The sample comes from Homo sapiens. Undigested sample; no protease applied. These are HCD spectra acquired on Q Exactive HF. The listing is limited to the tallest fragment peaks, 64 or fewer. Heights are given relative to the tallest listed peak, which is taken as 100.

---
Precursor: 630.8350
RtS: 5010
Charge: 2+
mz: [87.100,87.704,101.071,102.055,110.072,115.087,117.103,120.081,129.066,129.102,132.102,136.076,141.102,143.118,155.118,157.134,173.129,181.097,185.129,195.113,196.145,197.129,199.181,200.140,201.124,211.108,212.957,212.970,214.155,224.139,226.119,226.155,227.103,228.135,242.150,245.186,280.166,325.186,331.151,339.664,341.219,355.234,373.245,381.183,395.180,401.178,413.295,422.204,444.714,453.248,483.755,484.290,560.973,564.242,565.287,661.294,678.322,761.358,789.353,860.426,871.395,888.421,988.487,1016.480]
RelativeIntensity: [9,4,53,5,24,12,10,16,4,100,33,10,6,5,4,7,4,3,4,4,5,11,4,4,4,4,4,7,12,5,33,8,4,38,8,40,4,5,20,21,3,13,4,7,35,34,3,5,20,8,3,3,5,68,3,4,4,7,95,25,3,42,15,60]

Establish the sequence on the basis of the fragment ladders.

The uncharged mass of the precursor at m/z 630.8350 (2+) is 1259.655 Da.

Here is the y series, read from the C-terminus and starting from water plus a proton (19.018):
y1 132.102: +113.084 = L/I
y2 245.186: +113.084 = L/I
y3 373.245: +128.059 = Q
Subtracting the last y ion from MH+: 887.42 = residues left unassigned

b series, read from the N-terminus, beginning at a proton (1.007):
b ion 401.178: +400.171 = residues left unassigned
b ion 564.242: +163.064 = Y
b ion 661.294: +97.052 = P
b ion 789.353: +128.059 = Q
b ion 888.421: +99.068 = V
b ion 1016.480: +128.059 = Q
The gap from the last b ion to the whole peptide (MH+, less water) is 226.17, which corresponds to tentatively L/I + L/I

Reading, N- to C-terminus: <gap 400.171>YPQVQLL (unresolved stretches are given as masses). Each L may be isoleucine.

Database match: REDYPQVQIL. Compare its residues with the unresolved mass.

RED accounts for the 400.171 gap (calc. 400.171).
Calculated mass 1259.651 Da; observed 1259.655 Da.

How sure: 99%
Fragment ions: imm. Q 101.071; imm. E 102.055; y1 132.102; imm. Y 136.076; internal QV-CO 200.140; internal QI-CO 214.155; internal PQ 226.119; internal QV 228.135; internal QI 242.150; y2 245.186; internal PQV 325.186; b5^2 331.151; internal VQI 341.219; y3-H2O 355.234; y3 373.245; b6^2 395.180; b3 401.178; b7^2 444.714; internal PQVQ 453.248; b4 564.242; b9^2 565.287; b5 661.294; a6 761.358; b6 789.353; a7 860.426; b7-NH3 871.395; b7 888.421; a8 988.487; b8 1016.480